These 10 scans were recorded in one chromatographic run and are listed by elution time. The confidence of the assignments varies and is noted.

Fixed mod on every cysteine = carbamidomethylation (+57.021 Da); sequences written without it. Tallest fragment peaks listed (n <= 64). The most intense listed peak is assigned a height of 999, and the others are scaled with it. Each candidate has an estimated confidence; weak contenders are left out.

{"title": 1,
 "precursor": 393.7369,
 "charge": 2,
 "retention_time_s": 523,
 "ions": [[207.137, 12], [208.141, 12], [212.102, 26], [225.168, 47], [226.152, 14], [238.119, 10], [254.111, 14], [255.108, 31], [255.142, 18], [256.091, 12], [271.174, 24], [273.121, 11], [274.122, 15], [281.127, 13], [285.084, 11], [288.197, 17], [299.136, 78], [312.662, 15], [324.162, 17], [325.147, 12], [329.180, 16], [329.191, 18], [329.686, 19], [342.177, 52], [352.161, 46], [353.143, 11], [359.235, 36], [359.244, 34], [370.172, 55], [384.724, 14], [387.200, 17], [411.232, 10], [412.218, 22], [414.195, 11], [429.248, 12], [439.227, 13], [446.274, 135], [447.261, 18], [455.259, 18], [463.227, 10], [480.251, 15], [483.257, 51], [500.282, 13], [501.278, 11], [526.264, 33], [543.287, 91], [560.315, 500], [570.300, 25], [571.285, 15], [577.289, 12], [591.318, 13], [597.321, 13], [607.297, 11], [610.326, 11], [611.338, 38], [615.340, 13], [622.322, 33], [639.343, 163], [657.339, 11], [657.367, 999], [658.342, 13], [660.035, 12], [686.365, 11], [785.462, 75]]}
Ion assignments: no assignments
Leading candidate: unknown

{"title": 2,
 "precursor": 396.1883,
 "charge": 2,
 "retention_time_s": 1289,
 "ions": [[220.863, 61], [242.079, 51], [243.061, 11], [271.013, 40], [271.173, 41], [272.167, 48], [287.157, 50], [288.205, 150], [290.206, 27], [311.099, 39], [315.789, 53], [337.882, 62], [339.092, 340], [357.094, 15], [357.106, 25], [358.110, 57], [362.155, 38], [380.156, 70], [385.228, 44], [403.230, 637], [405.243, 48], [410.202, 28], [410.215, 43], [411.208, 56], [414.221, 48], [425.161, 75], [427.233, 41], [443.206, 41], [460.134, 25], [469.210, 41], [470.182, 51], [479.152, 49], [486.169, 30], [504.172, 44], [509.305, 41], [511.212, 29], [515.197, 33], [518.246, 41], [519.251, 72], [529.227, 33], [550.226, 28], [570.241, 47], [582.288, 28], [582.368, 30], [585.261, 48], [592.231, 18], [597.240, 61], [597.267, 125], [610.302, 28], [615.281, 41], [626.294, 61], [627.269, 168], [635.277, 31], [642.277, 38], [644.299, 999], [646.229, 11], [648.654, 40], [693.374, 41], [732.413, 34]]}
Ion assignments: no assignments
Leading candidate: unknown

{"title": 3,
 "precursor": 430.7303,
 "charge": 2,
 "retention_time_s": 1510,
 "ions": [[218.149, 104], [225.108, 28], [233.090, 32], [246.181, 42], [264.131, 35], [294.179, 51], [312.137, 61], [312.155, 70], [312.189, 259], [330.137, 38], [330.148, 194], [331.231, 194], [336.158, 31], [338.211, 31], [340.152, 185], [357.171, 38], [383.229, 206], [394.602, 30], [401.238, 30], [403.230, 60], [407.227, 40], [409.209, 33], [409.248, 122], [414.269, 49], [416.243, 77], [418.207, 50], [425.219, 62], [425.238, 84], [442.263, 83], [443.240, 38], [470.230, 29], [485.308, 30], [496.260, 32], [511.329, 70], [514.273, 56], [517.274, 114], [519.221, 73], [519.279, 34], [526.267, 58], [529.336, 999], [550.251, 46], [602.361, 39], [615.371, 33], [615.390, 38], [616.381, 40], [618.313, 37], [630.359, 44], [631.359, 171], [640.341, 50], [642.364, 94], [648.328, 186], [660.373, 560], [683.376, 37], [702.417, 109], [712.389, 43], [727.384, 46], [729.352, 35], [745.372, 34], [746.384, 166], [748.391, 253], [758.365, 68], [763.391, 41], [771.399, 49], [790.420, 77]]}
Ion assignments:
| m/z | ion |
|---|---|
| 218.149 | y2 |
| 331.231 | y3 |
| 529.336 | y5 |
| 660.373 | y6 |
| 414.269 | y4-18 |
| 511.329 | y5-18 |
| 642.364 | y6-18 |
| 771.399 | y7-18 |
| 294.179 | internal PTL-18 |
| 312.137 | internal MPT-18 |
| 312.189 | internal PTL |
| 330.148 | internal MPT |
| 383.229 | internal PTLA |
Leading candidate: AEMPTLAK (0.65) / other (0.35)

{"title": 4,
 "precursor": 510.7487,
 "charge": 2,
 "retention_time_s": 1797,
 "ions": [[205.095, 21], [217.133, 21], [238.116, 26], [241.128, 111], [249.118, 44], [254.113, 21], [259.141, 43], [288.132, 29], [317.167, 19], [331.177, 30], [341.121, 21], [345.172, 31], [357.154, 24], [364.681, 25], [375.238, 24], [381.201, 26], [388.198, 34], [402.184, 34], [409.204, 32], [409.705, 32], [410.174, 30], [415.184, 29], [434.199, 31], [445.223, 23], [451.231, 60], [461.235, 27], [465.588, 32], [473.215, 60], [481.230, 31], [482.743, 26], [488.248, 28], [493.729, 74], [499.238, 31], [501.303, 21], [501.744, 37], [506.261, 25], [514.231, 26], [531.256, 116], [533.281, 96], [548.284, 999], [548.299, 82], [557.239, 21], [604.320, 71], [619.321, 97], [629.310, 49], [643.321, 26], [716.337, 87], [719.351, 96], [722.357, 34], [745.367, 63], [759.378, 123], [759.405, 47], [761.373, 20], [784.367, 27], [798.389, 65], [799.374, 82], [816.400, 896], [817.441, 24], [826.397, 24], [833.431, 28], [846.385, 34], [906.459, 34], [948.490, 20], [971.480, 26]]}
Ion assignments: no assignments
Leading candidate: no peptide assigned

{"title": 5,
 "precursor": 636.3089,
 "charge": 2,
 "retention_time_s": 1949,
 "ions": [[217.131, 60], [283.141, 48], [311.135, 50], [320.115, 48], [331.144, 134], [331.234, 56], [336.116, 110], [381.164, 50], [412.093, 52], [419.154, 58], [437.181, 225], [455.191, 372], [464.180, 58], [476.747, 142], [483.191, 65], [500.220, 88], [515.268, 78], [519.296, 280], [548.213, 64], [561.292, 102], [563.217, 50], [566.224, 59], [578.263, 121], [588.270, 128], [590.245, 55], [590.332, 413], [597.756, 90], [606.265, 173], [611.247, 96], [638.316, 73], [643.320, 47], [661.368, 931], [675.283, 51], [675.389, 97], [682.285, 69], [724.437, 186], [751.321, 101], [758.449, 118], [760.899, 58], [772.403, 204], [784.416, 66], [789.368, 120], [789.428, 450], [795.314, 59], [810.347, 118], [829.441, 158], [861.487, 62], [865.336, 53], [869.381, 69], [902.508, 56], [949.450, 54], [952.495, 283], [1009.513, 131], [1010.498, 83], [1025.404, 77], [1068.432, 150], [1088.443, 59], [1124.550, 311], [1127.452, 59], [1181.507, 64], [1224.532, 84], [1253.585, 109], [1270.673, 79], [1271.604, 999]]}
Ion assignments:
| m/z | ion |
|---|---|
| 590.332 | y5 |
| 682.285 | b6 |
| 1271.604 | prec |
Leading candidate: SSCVTFVACLK (0.20) / LGHVSSGVSAGGDAG picked at isotope +1 (0.10) / other (0.70)
More than one sequence is compatible with the scan.

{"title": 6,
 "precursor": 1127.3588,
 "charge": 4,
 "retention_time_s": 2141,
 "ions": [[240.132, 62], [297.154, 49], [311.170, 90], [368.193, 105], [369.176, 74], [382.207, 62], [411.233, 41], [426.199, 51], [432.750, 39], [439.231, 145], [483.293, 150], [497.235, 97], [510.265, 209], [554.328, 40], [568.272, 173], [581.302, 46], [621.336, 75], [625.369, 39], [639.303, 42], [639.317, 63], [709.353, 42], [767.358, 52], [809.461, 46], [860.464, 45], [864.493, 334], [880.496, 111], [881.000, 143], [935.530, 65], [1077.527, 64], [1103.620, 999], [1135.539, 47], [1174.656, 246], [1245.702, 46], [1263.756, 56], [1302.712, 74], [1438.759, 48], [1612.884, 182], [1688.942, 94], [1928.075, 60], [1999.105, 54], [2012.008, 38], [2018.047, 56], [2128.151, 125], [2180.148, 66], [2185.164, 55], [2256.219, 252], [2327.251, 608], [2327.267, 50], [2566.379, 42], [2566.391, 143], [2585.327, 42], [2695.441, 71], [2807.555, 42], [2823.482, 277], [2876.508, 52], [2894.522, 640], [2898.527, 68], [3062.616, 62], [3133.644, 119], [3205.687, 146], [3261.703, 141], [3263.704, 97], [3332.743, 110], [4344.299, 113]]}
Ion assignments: no assignments
Leading candidate: none found

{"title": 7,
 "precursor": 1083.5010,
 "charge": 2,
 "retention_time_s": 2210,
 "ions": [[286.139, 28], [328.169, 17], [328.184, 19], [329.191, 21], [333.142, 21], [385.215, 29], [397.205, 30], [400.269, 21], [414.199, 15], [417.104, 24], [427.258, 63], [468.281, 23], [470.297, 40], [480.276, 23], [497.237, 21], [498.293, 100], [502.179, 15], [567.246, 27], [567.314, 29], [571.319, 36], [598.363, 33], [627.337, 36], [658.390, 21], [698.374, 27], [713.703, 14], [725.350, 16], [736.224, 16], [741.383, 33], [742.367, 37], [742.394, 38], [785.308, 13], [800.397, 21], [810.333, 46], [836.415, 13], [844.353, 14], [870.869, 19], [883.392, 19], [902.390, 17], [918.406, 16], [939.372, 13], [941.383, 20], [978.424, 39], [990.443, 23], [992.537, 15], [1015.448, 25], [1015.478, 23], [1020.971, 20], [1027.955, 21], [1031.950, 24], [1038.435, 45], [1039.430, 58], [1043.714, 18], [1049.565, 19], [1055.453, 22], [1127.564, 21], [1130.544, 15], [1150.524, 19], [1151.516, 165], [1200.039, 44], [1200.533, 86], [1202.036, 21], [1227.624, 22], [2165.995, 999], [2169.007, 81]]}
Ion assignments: no assignments
Leading candidate: none found

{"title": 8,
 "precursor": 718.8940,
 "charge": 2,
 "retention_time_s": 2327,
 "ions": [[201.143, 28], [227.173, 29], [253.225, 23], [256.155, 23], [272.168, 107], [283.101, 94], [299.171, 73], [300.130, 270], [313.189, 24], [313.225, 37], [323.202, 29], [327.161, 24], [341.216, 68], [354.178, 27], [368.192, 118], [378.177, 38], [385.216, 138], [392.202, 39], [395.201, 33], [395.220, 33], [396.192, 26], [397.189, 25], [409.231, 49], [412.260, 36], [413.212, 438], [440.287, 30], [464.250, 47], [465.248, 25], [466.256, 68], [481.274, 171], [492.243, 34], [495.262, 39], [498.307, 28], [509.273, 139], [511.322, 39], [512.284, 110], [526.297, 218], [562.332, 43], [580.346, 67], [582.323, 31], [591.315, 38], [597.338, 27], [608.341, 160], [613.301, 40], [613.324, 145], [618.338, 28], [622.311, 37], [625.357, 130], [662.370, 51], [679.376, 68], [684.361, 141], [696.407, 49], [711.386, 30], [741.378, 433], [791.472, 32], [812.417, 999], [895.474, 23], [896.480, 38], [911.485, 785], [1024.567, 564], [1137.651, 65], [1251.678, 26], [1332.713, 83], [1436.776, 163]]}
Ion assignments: no assignments
Leading candidate: no reliable match

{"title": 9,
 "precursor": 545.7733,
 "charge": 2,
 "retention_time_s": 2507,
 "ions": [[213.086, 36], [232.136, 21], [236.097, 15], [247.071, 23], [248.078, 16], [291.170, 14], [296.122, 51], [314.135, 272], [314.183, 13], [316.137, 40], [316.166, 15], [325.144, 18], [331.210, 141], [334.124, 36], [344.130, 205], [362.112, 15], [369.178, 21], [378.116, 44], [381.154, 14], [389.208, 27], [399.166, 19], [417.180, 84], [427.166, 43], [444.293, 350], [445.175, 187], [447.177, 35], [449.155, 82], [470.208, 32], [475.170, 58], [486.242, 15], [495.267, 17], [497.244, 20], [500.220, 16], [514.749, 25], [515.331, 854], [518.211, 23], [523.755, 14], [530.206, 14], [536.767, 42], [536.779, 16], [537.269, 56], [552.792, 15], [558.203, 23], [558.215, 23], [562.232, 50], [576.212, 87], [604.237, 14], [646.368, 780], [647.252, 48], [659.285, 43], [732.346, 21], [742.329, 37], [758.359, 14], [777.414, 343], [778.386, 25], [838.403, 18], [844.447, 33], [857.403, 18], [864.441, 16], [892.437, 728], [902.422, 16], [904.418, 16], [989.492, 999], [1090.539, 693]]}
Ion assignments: no assignments
Leading candidate: unassigned

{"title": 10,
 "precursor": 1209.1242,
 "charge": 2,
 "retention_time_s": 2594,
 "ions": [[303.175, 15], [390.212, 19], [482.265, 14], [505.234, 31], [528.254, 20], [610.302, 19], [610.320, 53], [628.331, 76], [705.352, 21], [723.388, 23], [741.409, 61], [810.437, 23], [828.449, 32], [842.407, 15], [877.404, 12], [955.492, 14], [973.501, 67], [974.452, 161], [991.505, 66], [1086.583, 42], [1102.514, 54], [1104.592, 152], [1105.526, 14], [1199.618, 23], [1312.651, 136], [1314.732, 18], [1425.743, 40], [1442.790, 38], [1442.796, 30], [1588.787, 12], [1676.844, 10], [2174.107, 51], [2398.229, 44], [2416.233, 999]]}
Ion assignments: no assignments
Leading candidate: no peptide assigned
Part of the spectrum fits: IEQGTVLSYLPIQPGDTVDSQR [z=2] - y2 303.175, y3 390.212, y4 505.234, b6 628.331, y6 705.352, b7 741.409, b8 828.449, y8 877.404, y9 974.452, b9 991.505, y10 1102.514, b10 1104.592, y12 1312.651, b12 1314.732, y13 1425.743, b13 1442.790, y14 1588.787, y20 2174.107

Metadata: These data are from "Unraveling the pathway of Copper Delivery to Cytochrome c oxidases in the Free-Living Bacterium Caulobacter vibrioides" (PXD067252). Sample from Caulobacter vibrioides NA1000. Digestion: trypsin. Data acquired on timsTOF Pro.